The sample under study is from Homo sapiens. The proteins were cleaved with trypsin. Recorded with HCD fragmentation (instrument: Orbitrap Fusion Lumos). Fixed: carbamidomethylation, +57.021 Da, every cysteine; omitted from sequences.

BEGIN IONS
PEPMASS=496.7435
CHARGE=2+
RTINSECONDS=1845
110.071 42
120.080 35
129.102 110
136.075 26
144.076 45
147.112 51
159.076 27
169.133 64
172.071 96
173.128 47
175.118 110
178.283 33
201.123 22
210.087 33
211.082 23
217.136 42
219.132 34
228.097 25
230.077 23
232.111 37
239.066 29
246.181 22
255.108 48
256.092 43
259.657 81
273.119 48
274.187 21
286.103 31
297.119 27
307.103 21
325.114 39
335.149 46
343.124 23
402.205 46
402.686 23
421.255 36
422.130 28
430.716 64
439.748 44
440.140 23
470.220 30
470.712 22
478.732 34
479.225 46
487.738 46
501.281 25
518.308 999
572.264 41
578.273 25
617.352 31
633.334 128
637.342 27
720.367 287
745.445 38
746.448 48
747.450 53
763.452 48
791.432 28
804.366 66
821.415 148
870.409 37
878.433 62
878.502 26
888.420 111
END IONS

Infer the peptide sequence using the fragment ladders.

Precursor m/z 496.7435 at 2+ works out to 991.472 Da neutral mass.

y-ion ladder, read starting at the C-terminus, from H2O plus a proton (19.018):
y1 175.118: +156.100 = R
y2 274.187: +99.069 = V
y3 421.255: +147.068 = F
y4 518.308: +97.053 = P
y5 633.334: +115.026 = D
y6 720.367: +87.033 = S
y7 821.415: +101.048 = T
y8 878.433: +57.018 = G
Whole peptide (MH+) minus the last y ion: 114.05 = N

b ladder (N-terminus first), start = proton (1.007):
b2 172.071: +171.064 = possibly G + N (order not shown)
b3 273.119: +101.048 = T

For the matched peptide, NGTSDPFVR, the calculated mass is 991.472 Da.

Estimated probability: 99%
Interpreted peaks:
  518.308 y4
  720.367 y6
  821.415 y7
  633.334 y5
  175.118 y1
  172.071 b2
  259.657 y4++
  430.716 y8-H2O++
  878.433 y8
  273.119 b3
  255.108 b3-H2O
  402.205 y7-H2O++
  487.738 p-H2O++
  144.076 a2
  256.092 b3-NH3
  421.255 y3
  120.080 F immonium
  159.076 GT internal
  501.281 y4-NH3
  343.124 b4-NH3
  274.187 y2